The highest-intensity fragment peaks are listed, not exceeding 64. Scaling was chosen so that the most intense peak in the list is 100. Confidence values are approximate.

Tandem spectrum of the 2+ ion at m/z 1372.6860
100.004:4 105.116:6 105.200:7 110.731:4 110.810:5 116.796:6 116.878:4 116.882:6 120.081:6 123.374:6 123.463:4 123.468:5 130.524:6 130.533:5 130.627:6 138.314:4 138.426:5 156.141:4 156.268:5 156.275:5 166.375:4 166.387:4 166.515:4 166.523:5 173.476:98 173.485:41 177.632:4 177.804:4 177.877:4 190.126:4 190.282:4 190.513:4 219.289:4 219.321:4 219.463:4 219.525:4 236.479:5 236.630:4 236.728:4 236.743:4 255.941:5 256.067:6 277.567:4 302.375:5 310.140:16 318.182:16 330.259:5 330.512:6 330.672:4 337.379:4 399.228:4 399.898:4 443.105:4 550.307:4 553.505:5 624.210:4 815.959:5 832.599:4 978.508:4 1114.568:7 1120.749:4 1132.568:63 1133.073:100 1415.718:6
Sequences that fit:
- GLFYPPDPGSQAVSTLGGNVAENAGGLR (0.60)
Neutral mass: 2743.357 Da
Annotation:
1133.073 → y24++ isotope
1132.568 → y24++
318.182 → b3
1114.568 → y12
1415.718 → y15
120.081 → immonium F

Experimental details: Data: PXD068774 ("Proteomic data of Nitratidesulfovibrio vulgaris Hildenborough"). Sample: Nitratidesulfovibrio vulgaris str. Hildenborough. Recorded for this sample: strain: Hildenborough DSM 644; material: whole cell pellet; treatment: no sulfamethoxazole; dose: 0 µM; medium: hydrogen, acetate, sulfate; time: day 31, late stationary phase; extract: tryptic digest of crude extract. Proteins were subjected to digestion with trypsin. Instrument used: Orbitrap Fusion. Fragmentation used: HCD.